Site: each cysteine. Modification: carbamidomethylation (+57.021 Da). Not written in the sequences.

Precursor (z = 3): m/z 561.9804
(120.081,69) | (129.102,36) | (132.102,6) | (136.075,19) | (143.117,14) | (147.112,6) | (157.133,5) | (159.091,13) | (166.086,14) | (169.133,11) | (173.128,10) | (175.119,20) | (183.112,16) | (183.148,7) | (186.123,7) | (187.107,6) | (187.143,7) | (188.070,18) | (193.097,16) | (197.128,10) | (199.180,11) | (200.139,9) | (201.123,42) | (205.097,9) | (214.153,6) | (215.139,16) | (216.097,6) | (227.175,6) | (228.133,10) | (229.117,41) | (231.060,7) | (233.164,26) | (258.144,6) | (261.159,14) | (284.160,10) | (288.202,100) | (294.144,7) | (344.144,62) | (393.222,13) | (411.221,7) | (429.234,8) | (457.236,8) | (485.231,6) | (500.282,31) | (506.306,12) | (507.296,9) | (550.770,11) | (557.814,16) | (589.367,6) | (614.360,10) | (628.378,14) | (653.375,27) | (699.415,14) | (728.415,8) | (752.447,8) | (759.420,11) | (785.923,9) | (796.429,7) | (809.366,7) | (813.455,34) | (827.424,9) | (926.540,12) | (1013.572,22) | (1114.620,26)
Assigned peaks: y1+ (175.119); int LT-CO (187.143); int LT-H2O (197.128); int LL-CO (199.180); int AK (200.139); a2+ (201.123); int LT (215.139); int LL (227.175); int IN (228.133); b2+ (229.117); int DD (231.060); y2+ (288.202); b3+ (344.144); y4+ (500.282); y10++ (557.814); y11++ (614.360); y5+ (628.378); y6+ (699.415); y13++ (728.415); y14++ (785.923); y7-NH3+ (796.429); y7+ (813.455); y8+ (926.540); y9+ (1013.572); y10+ (1114.620)
Top hit: IDDLLTSINAKPDLR
Confidence: 99%
Other possibilities: none found
Modified residues: none | Molecular formula: C73H126N20O25 | Calculated mass: 1682.9203 Da | Share of listed intensity explained: 52% | Cleavages seen: 13 of 14 | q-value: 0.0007 | Precursor neutral mass: 1682.919 Da | Peptide ends: one end was not made by the enzyme | Order not fixed by the main ion series: P12-D13

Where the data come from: Sample conditions: material: lung. Cleavage enzyme: trypsin. The method of fragmentation was HCD.